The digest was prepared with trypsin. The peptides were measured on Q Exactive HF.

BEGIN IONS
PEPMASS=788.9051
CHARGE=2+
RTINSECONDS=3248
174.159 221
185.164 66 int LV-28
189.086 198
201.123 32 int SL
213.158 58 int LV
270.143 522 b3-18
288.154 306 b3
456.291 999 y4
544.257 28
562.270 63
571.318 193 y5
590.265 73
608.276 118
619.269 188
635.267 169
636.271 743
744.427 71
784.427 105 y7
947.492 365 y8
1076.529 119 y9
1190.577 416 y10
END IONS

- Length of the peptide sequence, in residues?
  It has 14 residues.

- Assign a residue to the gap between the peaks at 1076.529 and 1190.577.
  The step is 114.048; asparagine (N) has residue mass 114.043 and matches it.

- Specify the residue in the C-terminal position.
  L/I, leucine or isoleucine.

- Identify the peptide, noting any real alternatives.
  SSLVNEYNVDPARL (confidence 99%)

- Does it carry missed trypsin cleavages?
  The chain stayed uncut after R13, which makes 1.